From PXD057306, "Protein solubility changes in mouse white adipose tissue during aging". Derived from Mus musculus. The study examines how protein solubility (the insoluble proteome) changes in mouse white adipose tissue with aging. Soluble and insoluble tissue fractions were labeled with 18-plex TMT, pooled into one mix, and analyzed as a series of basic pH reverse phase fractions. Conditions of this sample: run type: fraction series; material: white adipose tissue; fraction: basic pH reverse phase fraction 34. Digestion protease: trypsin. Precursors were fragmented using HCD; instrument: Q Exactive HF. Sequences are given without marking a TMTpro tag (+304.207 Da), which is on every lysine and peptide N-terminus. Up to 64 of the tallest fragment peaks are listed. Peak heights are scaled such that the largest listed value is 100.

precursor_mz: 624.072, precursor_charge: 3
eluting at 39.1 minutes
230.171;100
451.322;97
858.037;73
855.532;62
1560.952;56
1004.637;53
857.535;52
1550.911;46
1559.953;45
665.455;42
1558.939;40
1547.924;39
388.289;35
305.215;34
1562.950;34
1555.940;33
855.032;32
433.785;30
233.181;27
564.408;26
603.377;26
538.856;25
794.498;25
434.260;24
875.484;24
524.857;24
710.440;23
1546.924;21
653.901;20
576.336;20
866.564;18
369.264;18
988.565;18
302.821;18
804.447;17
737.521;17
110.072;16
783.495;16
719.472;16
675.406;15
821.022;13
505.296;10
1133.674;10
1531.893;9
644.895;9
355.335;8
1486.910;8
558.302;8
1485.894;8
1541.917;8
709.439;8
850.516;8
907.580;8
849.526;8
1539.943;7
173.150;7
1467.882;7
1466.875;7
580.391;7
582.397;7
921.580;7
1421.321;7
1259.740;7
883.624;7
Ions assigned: y1 +K at 451.32, y2 +L at 564.41, y3 +T at 665.46, y4 +E at 794.50, y5 +L at 907.58, y6 +P at 1004.64, y7 +E at 1133.67, b1 +K at 737.52, b1^2+ at 369.26, b2 +E at 866.56, b2^2+ at 433.79, b4^2+ +PL at 538.86, b5^2+ +E at 603.38, b6^2+ +T at 653.90, b7^2+ +L at 710.44, b6-H2O^2+ at 644.90, tag ion at 305.22
ID: KEPLETLK (99%)
Modified residues: only the fixed ones; Chemical formula: C67[13C]21H151N13[15N]6O23; Calculated monoisotopic mass: 1869.1757 Da; Backbone bonds with an ion: 7 of 7; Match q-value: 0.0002; Neutral mass: 1869.194 Da
Apparently also in the isolation window: EAAVEALKK, charge 3, m/z 624.40; its peaks: b2 at 505.30, b3 at 576.34, b4 at 675.41, b5 at 804.45, b6 at 875.48, y2 at 883.62, b7 at 988.57